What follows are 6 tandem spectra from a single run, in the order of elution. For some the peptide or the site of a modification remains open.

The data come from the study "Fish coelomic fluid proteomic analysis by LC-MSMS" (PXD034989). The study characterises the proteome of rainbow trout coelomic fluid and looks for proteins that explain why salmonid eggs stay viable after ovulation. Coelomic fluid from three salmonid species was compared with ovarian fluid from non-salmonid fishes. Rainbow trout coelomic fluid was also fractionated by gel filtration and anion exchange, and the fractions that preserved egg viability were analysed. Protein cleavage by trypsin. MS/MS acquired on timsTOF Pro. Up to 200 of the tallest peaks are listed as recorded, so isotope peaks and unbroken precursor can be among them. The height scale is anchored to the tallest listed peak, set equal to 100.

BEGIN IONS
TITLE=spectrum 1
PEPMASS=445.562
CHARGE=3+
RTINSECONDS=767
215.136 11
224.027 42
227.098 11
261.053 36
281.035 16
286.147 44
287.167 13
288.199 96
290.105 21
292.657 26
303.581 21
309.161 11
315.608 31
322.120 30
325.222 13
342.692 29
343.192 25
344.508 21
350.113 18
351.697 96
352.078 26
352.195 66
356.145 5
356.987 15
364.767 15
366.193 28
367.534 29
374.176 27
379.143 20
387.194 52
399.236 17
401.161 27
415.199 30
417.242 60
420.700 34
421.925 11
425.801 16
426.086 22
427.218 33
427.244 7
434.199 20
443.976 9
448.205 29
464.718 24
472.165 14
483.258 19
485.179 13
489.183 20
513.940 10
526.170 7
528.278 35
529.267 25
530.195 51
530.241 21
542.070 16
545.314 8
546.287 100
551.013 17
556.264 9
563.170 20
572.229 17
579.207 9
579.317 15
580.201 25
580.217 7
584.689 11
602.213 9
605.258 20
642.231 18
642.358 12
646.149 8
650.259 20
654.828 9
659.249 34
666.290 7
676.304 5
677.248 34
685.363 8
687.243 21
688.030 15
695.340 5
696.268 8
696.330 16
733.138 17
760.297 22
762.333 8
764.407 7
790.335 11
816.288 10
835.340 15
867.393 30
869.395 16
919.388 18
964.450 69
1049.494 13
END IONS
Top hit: unknown

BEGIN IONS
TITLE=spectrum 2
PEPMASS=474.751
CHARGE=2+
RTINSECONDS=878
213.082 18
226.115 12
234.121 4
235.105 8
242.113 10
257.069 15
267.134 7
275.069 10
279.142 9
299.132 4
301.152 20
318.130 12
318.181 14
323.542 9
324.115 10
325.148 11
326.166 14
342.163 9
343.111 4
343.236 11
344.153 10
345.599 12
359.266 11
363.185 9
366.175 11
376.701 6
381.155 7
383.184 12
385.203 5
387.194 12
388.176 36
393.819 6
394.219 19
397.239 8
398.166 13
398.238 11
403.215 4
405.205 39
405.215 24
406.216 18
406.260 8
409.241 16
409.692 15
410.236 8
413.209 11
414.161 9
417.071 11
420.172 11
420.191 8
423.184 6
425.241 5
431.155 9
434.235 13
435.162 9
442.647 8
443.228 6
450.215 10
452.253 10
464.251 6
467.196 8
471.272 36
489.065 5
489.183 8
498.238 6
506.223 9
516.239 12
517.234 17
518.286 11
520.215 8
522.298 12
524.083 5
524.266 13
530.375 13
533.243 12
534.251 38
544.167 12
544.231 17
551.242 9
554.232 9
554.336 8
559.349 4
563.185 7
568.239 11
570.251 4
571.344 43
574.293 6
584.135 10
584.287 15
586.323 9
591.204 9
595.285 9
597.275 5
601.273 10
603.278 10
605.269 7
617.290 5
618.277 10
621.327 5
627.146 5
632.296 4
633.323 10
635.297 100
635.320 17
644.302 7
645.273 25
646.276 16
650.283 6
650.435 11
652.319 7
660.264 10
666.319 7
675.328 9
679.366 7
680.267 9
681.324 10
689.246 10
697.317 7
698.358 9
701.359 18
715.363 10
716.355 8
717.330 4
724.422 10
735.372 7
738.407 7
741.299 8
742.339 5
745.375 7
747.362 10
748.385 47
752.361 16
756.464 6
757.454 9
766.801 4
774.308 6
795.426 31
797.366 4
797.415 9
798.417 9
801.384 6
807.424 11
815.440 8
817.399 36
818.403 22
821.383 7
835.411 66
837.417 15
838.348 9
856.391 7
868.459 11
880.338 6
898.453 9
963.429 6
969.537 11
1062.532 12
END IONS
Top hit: LSLTESNGK
Chance of being right: 0.95
Theoretical neutral mass: 947.4924 Da
Bond coverage: 7 of 8
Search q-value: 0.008
Residues whose order the peaks leave open: G8-K9
Peak assignments: 301.152 (y3-NH3), 318.130 (internal TES), 318.181 (y3), 366.175 (y7-NH3^2), 387.194 (y4-H2O), 388.176 (y4-NH3), 397.239 (b4-H2O), 405.205 (y4), 409.692 (y8-NH3^2), 516.239 (y5-H2O), 517.234 (y5-NH3), 534.251 (y5), 617.290 (y6-H2O), 618.277 (y6-NH3), 635.297 (y6), 745.375 (b7), 748.385 (y7), 817.399 (y8-H2O), 818.403 (y8-H2O isotope), 835.411 (y8)

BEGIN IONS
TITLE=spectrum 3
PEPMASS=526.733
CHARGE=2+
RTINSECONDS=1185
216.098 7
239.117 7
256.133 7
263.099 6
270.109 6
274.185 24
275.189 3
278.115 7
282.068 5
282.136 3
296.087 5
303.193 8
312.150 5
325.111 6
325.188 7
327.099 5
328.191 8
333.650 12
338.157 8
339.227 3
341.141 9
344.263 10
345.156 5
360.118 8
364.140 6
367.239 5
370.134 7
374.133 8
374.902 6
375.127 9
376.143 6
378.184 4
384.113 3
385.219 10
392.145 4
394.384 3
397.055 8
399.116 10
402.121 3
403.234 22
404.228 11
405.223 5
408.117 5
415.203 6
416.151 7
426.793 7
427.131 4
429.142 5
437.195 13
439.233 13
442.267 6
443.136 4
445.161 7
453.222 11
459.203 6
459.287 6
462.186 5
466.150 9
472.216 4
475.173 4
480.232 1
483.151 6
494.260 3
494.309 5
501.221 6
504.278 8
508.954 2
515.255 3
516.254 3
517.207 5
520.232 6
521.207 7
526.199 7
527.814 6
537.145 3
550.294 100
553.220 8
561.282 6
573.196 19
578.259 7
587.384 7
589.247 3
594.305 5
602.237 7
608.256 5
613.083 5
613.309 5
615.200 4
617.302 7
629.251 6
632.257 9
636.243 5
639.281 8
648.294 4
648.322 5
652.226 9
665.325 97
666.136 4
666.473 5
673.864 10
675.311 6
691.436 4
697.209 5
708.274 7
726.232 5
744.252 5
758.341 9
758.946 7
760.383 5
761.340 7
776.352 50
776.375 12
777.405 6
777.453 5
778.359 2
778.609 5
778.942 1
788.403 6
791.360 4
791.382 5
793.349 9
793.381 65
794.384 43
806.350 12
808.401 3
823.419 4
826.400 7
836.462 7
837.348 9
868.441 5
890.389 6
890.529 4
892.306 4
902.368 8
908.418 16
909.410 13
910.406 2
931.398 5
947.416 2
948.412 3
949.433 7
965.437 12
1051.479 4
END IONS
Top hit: SGDQDFEVR
Chance of being right: 0.99
Theoretical neutral mass: 1051.4571 Da
Bond coverage: 7 of 8
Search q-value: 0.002
Residues whose order the peaks leave open: V8-R9
Peak assignments: 274.185 (y2), 275.189 (y2 isotope), 370.134 (b4-H2O), 374.133 (internal DFE-H2O), 385.219 (y3-H2O), 392.145 (internal DFE), 403.234 (y3), 550.294 (y4), 648.294 (y5-NH3), 665.325 (y5), 776.352 (y6-NH3), 793.381 (y6), 794.384 (y6 isotope), 890.389 (y7-H2O), 908.418 (y7), 947.416 (y8-H2O), 948.412 (y8-NH3), 965.437 (y8)

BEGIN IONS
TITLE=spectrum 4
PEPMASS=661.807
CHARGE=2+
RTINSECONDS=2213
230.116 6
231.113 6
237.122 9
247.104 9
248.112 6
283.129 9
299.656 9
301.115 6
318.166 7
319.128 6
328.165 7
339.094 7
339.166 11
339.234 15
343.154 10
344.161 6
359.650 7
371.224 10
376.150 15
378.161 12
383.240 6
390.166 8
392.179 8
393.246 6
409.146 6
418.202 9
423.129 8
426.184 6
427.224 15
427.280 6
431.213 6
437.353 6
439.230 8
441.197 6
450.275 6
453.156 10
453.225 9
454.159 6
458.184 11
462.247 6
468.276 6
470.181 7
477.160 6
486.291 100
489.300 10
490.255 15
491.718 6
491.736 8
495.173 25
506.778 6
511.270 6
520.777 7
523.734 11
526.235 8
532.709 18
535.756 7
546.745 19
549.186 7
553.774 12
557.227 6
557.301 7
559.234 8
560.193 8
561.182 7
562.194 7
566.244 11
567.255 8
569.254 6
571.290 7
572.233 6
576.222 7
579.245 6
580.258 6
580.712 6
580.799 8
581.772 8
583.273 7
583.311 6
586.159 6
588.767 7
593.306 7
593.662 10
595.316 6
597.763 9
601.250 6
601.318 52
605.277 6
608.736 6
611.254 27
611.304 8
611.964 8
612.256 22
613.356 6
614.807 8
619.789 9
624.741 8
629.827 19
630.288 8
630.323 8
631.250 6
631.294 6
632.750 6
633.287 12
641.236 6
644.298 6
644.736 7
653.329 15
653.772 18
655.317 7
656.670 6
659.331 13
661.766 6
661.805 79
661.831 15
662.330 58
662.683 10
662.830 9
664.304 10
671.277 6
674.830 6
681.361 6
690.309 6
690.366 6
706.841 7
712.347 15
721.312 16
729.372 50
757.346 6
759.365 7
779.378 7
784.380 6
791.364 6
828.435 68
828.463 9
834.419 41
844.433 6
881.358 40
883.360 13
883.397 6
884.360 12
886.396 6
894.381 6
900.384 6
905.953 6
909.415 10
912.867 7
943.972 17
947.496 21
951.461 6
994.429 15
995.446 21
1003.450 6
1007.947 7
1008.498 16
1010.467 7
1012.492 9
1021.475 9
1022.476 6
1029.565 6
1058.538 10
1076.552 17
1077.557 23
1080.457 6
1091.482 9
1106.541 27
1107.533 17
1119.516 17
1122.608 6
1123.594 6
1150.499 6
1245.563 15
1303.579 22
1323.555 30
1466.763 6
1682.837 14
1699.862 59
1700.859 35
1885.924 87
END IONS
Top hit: SEYDVQDPELK
Chance of being right: 0.85
Theoretical neutral mass: 1321.6038 Da
Bond coverage: 5 of 10
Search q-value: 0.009
Residues whose order the peaks leave open: S1-E2, Y3-D4, P8-K11
Peak assignments: 371.224 (y3-H2O), 458.184 (internal DVQD), 468.276 (y4-H2O), 477.160 (b4-H2O), 486.291 (y4), 495.173 (b4), 553.774 (y9^2), 576.222 (b5-H2O), 583.311 (y5-H2O), 601.318 (y5), 661.805 (parent^2), 712.347 (y6-NH3), 729.372 (y6), 828.435 (y7), 1106.541 (y9)
Probable co-eluting peptide: VM(+15.99)ELTEDLTQK (2+, m/z 661.83): 489.300 (y4), 834.419 (y7), 947.496 (y8), 1076.552 (y9)

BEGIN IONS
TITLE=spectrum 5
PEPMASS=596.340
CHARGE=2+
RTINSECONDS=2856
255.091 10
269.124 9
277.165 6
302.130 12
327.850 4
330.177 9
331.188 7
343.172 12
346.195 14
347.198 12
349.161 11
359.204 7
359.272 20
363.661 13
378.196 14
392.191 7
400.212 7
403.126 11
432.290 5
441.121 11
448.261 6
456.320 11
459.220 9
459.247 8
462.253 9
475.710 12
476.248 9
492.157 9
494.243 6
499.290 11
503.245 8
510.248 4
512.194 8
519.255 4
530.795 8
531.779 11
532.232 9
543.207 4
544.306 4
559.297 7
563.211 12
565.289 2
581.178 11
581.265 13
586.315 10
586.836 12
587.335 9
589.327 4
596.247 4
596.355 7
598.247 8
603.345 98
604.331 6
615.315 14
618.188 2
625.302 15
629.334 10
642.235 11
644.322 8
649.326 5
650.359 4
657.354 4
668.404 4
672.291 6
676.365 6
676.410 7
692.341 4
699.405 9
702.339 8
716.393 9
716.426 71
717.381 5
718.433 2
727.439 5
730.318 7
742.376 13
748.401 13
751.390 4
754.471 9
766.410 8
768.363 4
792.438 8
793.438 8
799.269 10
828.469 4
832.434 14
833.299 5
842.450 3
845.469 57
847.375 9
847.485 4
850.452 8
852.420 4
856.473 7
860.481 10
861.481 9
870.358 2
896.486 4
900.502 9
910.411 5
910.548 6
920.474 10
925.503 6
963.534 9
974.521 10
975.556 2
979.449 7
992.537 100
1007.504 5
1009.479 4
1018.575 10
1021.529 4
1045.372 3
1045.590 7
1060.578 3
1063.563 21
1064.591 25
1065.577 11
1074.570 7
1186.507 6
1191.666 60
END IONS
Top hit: KAFEISVLER
Chance of being right: 0.95
Theoretical neutral mass: 1190.6659 Da
Bond coverage: 6 of 9
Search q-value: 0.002
Residues whose order the peaks leave open: V7-R10
Peak assignments: 330.177 (b3-NH3), 459.220 (b4-NH3), 476.248 (b4), 499.290 (y4-NH3), 586.315 (y5-NH3), 589.327 (b5), 603.345 (y5), 676.365 (b6), 699.405 (y6-NH3), 716.426 (y6), 845.469 (y7), 974.521 (y8-H2O), 992.537 (y8), 1063.563 (y9), 1191.666 (parent)

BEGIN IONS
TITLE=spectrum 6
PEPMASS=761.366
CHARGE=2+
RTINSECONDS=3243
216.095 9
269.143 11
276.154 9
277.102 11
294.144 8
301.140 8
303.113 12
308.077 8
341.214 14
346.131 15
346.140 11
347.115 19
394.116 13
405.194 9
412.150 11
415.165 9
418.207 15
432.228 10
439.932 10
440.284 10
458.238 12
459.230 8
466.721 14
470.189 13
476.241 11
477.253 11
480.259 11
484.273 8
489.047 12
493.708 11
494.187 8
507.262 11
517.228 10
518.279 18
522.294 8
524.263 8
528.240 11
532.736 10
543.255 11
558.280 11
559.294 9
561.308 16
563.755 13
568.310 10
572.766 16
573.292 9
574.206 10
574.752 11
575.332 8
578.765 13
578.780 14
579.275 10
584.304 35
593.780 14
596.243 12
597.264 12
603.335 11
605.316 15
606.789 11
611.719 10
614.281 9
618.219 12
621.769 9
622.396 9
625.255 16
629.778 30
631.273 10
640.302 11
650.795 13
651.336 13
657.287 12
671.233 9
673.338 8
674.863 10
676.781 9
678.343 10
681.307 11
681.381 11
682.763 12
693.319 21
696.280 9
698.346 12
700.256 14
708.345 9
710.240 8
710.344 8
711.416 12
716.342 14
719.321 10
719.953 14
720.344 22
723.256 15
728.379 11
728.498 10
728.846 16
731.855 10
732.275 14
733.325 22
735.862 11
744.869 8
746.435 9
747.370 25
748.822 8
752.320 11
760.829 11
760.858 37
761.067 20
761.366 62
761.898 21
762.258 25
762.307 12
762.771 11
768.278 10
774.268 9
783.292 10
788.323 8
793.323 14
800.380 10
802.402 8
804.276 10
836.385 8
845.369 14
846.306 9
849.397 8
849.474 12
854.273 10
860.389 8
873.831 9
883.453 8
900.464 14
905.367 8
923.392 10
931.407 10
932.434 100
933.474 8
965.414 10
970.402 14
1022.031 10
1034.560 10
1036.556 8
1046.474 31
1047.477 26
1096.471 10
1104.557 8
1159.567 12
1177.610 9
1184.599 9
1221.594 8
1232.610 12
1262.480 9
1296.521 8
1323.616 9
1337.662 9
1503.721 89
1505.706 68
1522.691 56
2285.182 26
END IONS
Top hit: QAYINPDMALEEK
Chance of being right: 0.85
Theoretical neutral mass: 1520.7181 Da
Bond coverage: 6 of 12
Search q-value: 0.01
Residues whose order the peaks leave open: Q1-Y3, P6-A9, E12-K13
Peak assignments: 276.154 (y2), 346.140 (b3-NH3), 405.194 (y3), 458.238 (b4-H2O), 466.721 (y8^2), 518.279 (y4), 761.366 (parent^2), 932.434 (y8), 1046.474 (y9), 1047.477 (y9 isotope), 1159.567 (y10)